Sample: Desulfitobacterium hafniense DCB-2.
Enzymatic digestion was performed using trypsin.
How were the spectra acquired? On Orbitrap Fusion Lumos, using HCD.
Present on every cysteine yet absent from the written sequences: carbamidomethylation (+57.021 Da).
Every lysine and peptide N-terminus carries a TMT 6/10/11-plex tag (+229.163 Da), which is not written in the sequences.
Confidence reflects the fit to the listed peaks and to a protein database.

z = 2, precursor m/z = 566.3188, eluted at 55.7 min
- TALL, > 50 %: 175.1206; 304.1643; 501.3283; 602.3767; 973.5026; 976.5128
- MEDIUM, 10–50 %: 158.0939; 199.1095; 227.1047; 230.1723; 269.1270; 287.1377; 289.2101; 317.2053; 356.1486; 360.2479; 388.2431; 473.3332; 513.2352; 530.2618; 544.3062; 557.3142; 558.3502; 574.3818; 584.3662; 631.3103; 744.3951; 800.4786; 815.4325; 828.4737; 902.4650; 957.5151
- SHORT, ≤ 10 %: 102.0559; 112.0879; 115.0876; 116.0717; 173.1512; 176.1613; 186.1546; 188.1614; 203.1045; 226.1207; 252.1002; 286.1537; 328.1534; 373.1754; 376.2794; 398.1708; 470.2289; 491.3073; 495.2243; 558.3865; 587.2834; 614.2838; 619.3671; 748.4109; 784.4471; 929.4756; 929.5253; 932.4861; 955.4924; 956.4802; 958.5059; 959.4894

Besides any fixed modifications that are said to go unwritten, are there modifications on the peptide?
None.

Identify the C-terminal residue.
R = arginine.

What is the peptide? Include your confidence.
- SALTPEER	0.99

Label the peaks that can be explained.
y1 at 175.12; y2 at 304.16; y4 at 530.26; y5 at 631.31; y6 at 744.40; y7 at 815.43; b1 at 317.21; b2 at 388.24; b3 at 501.33; b4 at 602.38; b6 at 828.47; b7 at 957.52; y1-NH3 at 158.09; y2-H2O at 286.15; y2-NH3 at 287.14; y4-NH3 at 513.24; y5-NH3 at 614.28; b4-H2O at 584.37; a1 at 289.21; a2 at 360.25; a3 at 473.33; a4 at 574.38; a6 at 800.48; a7 at 929.53; p-H2O 2+ at 557.31; internal TP at 199.11; internal PE at 227.10; internal TPE at 328.15; internal PEE at 356.15; imm E at 102.06; imm R-NH3 at 112.09; cleaved tag at 230.17

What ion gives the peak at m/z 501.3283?
For m/z 501.3283, the assignment is b3: the first 3 residues (SAL), charge 1+.

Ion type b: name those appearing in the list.
b1, b2, b3, b4, b6 and b7.

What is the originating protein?
5-formyltetrahydrofolate cyclo-ligase (Dhaf_1395, B8G2D3), residues 23 to 30.